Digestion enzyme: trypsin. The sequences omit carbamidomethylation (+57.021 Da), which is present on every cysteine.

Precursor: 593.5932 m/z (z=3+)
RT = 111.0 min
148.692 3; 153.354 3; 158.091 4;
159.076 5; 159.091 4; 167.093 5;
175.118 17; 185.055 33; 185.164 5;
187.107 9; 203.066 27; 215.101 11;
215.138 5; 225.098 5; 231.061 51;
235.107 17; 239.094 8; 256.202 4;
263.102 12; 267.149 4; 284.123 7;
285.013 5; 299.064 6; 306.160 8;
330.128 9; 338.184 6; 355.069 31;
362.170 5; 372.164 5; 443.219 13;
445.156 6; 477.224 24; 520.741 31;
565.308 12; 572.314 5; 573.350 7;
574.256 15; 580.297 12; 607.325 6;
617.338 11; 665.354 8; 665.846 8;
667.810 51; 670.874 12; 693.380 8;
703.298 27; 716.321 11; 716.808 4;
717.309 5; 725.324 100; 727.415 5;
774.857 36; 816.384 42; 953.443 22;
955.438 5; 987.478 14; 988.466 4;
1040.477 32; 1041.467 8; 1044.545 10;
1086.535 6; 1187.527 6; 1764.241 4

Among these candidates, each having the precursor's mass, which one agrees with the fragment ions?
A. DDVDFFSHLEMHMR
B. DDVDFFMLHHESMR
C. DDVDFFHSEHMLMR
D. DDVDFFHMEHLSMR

DDVDFFSHLEMHMR, choice A.

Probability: 99%
Fragment matches: 725.324 y11++ | 667.810 y10++ | 231.061 b2+ | 816.384 y6+ | 774.857 y12++ | 1040.477 y8+ | 520.741 y8++ | 703.298 y5+ | 203.066 a2+ | 477.224 y7++ | 953.443 y7+ | 175.118 y1+ | 235.107 int(FS) | 574.256 y4+ | 443.219 y3+ | 263.102 int(DF) | 716.321 y11-H2O++ | 215.101 int(DV) | 187.107 int(DV-CO) | 330.128 b3+ | 306.160 y2+ | 445.156 b4+ | 338.184 int(SHL) | 1187.527 y9+ | 717.309 y11-NH3++ M+1 | 362.170 int(VDF) | 372.164 int(FSH) | 225.098 int(SH) | 716.808 y11-NH3++ | 158.091 y1-NH3+